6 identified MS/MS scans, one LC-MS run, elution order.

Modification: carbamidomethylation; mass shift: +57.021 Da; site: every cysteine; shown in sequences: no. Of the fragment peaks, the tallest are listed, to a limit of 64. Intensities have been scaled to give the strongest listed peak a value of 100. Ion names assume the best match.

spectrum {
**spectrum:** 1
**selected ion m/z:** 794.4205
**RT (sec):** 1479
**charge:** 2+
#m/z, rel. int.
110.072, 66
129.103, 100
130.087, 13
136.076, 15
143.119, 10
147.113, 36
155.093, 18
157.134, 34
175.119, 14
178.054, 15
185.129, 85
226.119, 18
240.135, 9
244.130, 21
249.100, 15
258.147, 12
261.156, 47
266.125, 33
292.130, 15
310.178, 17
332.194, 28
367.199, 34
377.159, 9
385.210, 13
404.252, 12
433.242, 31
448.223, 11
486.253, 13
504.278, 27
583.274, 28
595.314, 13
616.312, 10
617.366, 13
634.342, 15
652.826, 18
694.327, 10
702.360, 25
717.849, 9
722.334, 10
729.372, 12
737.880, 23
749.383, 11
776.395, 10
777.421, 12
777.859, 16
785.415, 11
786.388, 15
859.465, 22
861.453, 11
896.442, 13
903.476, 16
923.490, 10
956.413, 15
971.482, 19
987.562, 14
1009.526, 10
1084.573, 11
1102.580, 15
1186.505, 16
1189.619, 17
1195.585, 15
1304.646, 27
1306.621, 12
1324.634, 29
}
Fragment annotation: y1 (147.113), y2 (261.156), y3 (332.194), y4 (433.242), y5 (504.278), y6 (617.366), y8 (859.465), y9 (987.562), y10 (1102.580), y11 (1189.619), y11++ (595.314), y12 (1304.646), y12++ (652.826), y13++ (702.360), y14++ (737.880), b2 (185.129), b5 (486.253), b7 (729.372), b9 (971.482), b10 (1084.573), y1-H2O (129.103), y1-NH3 (130.087), y2-NH3 (244.130), b6-H2O (583.274), a2 (157.134), precursor-H2O++ (785.415)
Top candidate: IAVDSDKNQLATANK (firm, 99%)
PTMs: none
Formula: C66H114N20O25
Calculated mass: 1586.8264 Da
Bond coverage: 13 of 14
Protein's organism: Homo sapiens
Precursor neutral mass: 1586.826 Da
Residues whose order the peaks leave open: N8-Q9

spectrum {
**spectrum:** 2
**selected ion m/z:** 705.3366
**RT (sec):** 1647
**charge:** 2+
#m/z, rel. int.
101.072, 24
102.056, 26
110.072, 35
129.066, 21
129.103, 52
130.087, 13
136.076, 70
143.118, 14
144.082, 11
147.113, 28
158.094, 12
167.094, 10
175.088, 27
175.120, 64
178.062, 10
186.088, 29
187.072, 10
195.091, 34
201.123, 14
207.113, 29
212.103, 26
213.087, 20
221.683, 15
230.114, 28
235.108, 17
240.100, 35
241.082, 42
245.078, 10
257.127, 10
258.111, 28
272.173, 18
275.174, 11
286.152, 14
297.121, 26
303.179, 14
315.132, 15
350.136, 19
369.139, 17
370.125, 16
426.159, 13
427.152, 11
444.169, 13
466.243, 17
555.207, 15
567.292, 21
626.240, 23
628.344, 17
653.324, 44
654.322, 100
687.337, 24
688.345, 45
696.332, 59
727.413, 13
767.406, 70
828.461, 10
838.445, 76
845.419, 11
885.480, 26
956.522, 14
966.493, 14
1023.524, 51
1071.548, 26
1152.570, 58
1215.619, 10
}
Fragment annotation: y1 (175.120), y2 (303.179), y3 (466.243), y4 (567.292), y5 (654.322), y6 (767.406), y7 (838.445), y9 (1023.524), y10 (1152.570), b2 (258.111), y1-NH3 (158.094), y2-NH3 (286.152), b2-H2O (240.100), b2-NH3 (241.082), b3-H2O (369.139), b3-NH3 (370.125), b4-H2O (426.159), b4-NH3 (427.152), b5-NH3 (555.207), b6-NH3 (626.240), a1 (101.072), a2 (230.114), precursor-H2O++ (696.332), int GQ (186.088), int EG (187.072), int LS (201.123), int GQA (257.127), int EGQ-H2O (297.121), int EGQ (315.132), immonium E (102.056), immonium Y (136.076)
Top candidate: QEEGQALSTYQR (firm, 99%)
PTMs: none
Formula: C58H92N18O23
Calculated mass: 1408.6583 Da
Bond coverage: 9 of 11
Protein's organism: Homo sapiens
Precursor neutral mass: 1408.659 Da
Residues whose order the peaks leave open: Q1-E2, G4-Q5

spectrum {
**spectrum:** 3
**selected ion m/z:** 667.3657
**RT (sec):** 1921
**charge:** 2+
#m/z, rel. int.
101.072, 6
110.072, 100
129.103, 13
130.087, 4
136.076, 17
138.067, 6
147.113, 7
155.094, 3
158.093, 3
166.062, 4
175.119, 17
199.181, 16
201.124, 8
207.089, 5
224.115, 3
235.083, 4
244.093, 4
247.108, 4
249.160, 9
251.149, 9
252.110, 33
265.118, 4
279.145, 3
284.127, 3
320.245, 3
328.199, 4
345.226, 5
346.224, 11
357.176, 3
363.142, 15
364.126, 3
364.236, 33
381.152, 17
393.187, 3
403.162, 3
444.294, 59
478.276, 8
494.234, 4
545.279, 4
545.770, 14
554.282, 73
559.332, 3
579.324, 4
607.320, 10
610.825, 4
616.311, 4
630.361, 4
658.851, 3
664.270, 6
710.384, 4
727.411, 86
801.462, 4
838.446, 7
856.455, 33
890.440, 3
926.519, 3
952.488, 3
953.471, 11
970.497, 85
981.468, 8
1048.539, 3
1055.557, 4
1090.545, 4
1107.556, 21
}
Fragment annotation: y1 (175.119), y3 (345.226), y4 (444.294), y6 (630.361), y7 (727.411), y8 (856.455), y9 (970.497), y10 (1107.556), y10++ (554.282), y11++ (610.825), b3 (364.236), b4 (478.276), b5 (607.320), b8 (890.440), y1-NH3 (158.093), y3-NH3 (328.199), y7-NH3 (710.384), y8-H2O (838.446), y9-H2O (952.488), y9-NH3 (953.471), y10-H2O++ (545.279), y10-NH3++ (545.770), b3-H2O (346.224), a2 (199.181), a5 (579.324), precursor-NH3++ (658.851), int HN-CO (224.115), int NE (244.093), int IH (251.149), int HN (252.110), int PAD (284.127), int HNE-H2O (363.142), int HNE (381.152), int IHNE (494.234), immonium H (110.072)
Top candidate: LIHNEPADVGLR (firm, 99%)
PTMs: none
Formula: C58H96N18O18
Calculated mass: 1332.7150 Da
Bond coverage: 9 of 11
Protein's organism: Homo sapiens
Precursor neutral mass: 1332.717 Da
Residues whose order the peaks leave open: A7-D8, G10-L11

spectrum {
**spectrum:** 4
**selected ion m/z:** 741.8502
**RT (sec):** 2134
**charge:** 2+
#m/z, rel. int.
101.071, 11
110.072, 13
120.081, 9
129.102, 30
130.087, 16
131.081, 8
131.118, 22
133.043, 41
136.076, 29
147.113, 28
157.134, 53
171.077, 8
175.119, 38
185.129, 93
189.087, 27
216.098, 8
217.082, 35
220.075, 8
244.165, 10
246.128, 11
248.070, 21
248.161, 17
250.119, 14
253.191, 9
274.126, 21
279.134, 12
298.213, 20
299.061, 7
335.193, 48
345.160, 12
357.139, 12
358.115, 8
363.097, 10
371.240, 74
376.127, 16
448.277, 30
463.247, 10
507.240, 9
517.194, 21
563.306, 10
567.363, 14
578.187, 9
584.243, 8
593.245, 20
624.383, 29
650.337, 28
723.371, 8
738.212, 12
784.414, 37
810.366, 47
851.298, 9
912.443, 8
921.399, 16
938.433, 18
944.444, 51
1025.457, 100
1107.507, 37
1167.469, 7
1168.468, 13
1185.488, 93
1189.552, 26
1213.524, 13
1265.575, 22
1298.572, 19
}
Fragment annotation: y1 (147.113), y2 (248.161), y3 (335.193), y4 (448.277), y5 (563.306), y6 (650.337), y7 (810.366), y8 (938.433), y9 (1025.457), y10 (1185.488), y10++ (593.245), y11 (1298.572), b2 (185.129), b3 (298.213), y1-H2O (129.102), y1-NH3 (130.087), y8-NH3 (921.399), y10-H2O (1167.469), y10-NH3 (1168.468), y10-H2O++ (584.243), a2 (157.134), int ST-H2O (171.077), int ST (189.087), int SQ (216.098), int CS-CO (220.075), int CS (248.070), int AIC (345.160), int CSD (363.097), int CSQ (376.127), immonium Q (101.071), immonium C(cam) (133.043)
Top candidate: LAICSQCSDISTK (firm, 99%)
PTMs: only the fixed ones
Formula: C59H103N17O23S2
Calculated mass: 1481.6854 Da
Bond coverage: 11 of 12
Protein's organism: Homo sapiens
Precursor neutral mass: 1481.686 Da
Residues whose order the peaks leave open: L1-A2

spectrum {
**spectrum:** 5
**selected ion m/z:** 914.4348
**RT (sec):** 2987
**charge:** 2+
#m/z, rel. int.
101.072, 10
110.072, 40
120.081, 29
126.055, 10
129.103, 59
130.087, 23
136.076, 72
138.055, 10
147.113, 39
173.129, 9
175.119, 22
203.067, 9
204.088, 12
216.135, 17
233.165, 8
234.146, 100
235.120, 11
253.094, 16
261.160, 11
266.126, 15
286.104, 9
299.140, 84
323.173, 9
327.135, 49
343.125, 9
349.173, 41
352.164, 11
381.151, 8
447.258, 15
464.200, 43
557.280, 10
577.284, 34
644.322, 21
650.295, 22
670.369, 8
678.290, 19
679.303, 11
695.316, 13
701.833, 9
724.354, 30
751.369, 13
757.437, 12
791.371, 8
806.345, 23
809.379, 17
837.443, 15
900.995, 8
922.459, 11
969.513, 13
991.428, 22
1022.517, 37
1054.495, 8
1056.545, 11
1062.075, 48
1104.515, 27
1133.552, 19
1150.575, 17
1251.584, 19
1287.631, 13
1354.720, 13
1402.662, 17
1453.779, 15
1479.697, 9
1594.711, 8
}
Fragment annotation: y1 (147.113), y2 (234.146), y3 (349.173), y4 (464.200), y5 (577.284), y6 (724.354), y7 (837.443), y9 (1022.517), y10 (1150.575), y11 (1287.631), y11++ (644.322), y12 (1402.662), y12++ (701.833), y13++ (751.369), b2 (327.135), b5 (678.290), b6 (806.345), b8 (991.428), b9 (1104.515), b10 (1251.584), b12 (1479.697), b13 (1594.711), y1-H2O (129.103), y1-NH3 (130.087), y2-H2O (216.135), y10-NH3 (1133.552), a2 (299.140), a5 (650.295), int DS (203.067), int LF-CO (233.165), int DH (253.094), int LF (261.160), int HQ (266.126), int VDH (352.164), int DHQ (381.151), immonium Q (101.072), immonium H (110.072), immonium F (120.081), immonium Y (136.076)
Top candidate: YYVDHQGQLFLDDSK (firm, 99%)
PTMs: none
Formula: C83H118N20O27
Calculated mass: 1826.8475 Da
Bond coverage: 12 of 14
Protein's organism: Homo sapiens
Precursor neutral mass: 1826.855 Da
Residues whose order the peaks leave open: G7-Q8

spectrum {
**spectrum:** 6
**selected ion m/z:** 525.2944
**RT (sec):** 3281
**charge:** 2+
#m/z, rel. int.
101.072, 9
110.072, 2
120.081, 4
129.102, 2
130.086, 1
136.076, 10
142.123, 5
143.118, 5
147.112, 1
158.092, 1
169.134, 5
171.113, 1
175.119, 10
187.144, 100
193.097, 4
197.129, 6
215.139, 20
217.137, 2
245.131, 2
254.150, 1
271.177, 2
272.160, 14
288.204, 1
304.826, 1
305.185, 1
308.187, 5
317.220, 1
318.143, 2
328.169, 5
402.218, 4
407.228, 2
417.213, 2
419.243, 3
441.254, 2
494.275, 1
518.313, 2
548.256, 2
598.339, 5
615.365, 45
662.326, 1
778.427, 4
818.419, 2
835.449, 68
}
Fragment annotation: y1 (175.119), y2 (288.204), y3 (419.243), y4 (518.313), y5 (615.365), y5++ (308.187), y6 (778.427), y7 (835.449), b2 (215.139), b3 (272.160), y1-NH3 (158.092), y2-NH3 (271.177), y3-NH3 (402.218), y5-NH3 (598.339), y7-NH3 (818.419), b2-H2O (197.129), b3-H2O (254.150), b4-H2O (417.213), a2 (187.144), int IG-CO (143.118), int IG (171.113), int MI-CO (217.137), int MI (245.131), int GYP (318.143), int PVM (328.169), int PVMI (441.254), immonium Y (136.076)
Top candidate: TIGYPVMIR (firm, 99%)
PTMs: none
Formula: C48H80N12O12S
Calculated mass: 1048.5739 Da
Bond coverage: 7 of 8
Protein's organism: Homo sapiens
Precursor neutral mass: 1048.574 Da
Residues whose order the peaks leave open: T1-I2

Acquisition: The sample under study is from Homo sapiens. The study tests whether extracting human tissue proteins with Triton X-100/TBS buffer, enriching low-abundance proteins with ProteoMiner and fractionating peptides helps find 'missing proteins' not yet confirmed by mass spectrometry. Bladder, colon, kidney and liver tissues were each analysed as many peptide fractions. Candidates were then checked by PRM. Precursor fragmentation: HCD.